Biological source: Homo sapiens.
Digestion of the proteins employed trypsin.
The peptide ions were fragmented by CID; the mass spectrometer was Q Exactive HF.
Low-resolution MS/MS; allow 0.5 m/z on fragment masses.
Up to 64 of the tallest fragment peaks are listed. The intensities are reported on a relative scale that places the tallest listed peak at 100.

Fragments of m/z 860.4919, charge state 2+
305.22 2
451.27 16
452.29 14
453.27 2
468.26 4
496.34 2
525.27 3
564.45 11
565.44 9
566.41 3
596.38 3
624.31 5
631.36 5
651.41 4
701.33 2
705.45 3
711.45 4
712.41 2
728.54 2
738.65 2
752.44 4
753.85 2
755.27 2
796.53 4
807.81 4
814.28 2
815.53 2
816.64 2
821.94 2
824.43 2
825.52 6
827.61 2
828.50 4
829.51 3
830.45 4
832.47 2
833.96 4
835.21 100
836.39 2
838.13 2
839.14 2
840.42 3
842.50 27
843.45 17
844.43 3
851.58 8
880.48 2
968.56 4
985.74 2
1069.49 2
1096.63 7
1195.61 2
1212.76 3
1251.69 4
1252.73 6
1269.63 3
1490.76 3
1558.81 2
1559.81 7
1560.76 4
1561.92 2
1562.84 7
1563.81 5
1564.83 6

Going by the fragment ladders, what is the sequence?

The precursor ion at m/z 860.4919 carries charge 2+, so its neutral mass is 1718.969 Da.

We read the y series from the C-terminus, starting from water plus a proton (19.018):
y1 451.27: +432.25 = K(+304.21)
y2 564.45: +113.18 = L/I
y3 651.41: +86.96 = S
y4 752.44: +101.03 = T
y5 880.48: +128.04 = Q
y7 1096.63: +216.15 = a mass that would fit D + T, or E + S
y 1252.73: +156.10 = a mass that would fit R, or G + V
Remaining mass between the last y ion and MH+: 467.25 = Y with the terminal +304.21

Here is the b series, read from the N-terminus and starting from a proton (1.007):
b1 468.26: +467.25 = Y with the terminal +304.21
b2 525.27: +57.01 = G
b3 624.31: +99.04 = V
b4 711.45: +87.14 = S
b5 840.42: +128.97 = E
b6 968.56: +128.14 = Q
b7 1069.49: +100.93 = T
b9 1269.63: +200.14 = a mass that would fit A + E, or L/I + S, or T + V
How far from the last b ion to MH+ minus water? 432.34 = K(+304.21)

Peptide match (+304.21)-YGVSEQTSLK(+304.21); calc. mass 1718.970 Da. The steps do not tell L from I, so the letters chosen there are not shown by the ladders.

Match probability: 0.99
Assigned peaks: 451.27 is y1; 468.26 is b1; 525.27 is b2; 564.45 is y2; 596.38 is a3; 624.31 is b3; 651.41 is y3; 711.45 is b4; 712.41 is b4 isotope; 752.44 is y4; 840.42 is b5; 851.58 is precursor-H2O^2+; 880.48 is y5; 968.56 is b6; 1069.49 is b7; 1096.63 is y7; 1251.69 is b9-H2O; 1252.73 is y9; 1269.63 is b9